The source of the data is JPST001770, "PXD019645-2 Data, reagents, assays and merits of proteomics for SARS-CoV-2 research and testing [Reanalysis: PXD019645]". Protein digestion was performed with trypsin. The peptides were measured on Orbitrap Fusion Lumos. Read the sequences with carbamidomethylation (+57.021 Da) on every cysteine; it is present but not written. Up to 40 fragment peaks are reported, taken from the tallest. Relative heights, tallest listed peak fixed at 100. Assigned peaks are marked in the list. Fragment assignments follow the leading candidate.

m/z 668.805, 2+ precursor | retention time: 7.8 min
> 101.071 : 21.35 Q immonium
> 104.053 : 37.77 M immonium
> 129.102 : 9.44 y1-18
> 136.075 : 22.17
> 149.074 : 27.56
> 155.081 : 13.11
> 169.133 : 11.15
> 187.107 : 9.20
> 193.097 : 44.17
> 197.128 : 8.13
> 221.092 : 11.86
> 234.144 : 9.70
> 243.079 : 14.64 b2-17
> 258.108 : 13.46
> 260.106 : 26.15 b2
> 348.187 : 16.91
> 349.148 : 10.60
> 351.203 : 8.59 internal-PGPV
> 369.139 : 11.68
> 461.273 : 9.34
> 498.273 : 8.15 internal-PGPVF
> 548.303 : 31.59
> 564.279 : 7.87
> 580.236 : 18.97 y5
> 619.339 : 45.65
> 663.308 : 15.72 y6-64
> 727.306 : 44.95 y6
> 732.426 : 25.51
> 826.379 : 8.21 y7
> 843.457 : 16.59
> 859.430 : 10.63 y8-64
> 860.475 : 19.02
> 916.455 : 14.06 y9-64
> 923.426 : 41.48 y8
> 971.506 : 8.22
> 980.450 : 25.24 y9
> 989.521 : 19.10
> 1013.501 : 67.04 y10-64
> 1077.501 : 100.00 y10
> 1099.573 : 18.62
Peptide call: MQPGPVFGNM[Oxidation]DK (0.99)
Chemical formula: C57H89N15O18S2 | Share of listed intensity explained: 53% | Bond coverage: 6 of 11 | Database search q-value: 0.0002 | Order taken from the database: M1-Q2, G8-K12
Looks chimeric with: GYQEQIASLNSK, 2+, precursor 669.34. Ions: b2 221.092, y2 234.144, y3 348.187, b3 349.148, y4 461.273, y5 548.303, y6 619.339, y7 732.426, y9 989.521